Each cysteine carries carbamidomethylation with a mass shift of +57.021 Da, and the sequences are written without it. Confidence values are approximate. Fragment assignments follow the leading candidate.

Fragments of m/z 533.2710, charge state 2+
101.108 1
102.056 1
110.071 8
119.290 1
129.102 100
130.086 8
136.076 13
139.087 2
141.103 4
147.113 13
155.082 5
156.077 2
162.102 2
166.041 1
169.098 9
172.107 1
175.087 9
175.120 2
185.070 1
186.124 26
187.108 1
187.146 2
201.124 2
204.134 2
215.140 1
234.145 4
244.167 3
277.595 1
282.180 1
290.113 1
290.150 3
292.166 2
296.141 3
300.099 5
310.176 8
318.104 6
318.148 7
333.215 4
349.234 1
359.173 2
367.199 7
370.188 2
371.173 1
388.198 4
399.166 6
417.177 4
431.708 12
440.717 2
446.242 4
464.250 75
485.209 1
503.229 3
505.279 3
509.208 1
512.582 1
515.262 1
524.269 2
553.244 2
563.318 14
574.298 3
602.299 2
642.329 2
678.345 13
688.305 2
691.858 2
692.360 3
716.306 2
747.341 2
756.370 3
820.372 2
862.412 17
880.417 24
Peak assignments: 101.108 K immonium, 129.102 y1-H2O, 130.086 y1-NH3, 136.076 Y immonium, 147.113 y1, 155.082 int. PG, 169.098 b2-NH3, 186.124 b2, 292.166 y2-H2O, 310.176 y2, 367.199 y3, 370.188 b3-H2O, 371.173 b3-NH3, 388.198 b3, 417.177 int. W(ox)DV, 431.708 y7-H2O^2, 440.717 y7^2, 446.242 y4-H2O, 464.250 y4, 485.209 b4-H2O, 503.229 b4, 524.269 precursor-H2O^2, 563.318 y5, 574.298 a5, 602.299 b5, 678.345 y6, 756.370 b7, 862.412 y7-H2O, 880.417 y7
First choice: GKW(ox)DVPGYK - fairly high
Elemental formula: C50H72N12O14
Calculated monoisotopic mass: 1064.5291 Da
Precursor error: -1.5 ppm
Backbone bonds with an ion: 7 of 8
Source protein: ATP synthase subunit d, mitochondrial (ATP7, P30902)
Location: 157-165
Protein's organism: Saccharomyces cerevisiae
Stretches of unproven order: G1-K2

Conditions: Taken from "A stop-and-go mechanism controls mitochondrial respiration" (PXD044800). Organism: Saccharomyces cerevisiae. Recorded for this sample: material: mitochondria. The digesting enzyme was trypsin. The instrument used was Orbitrap Exploris 480.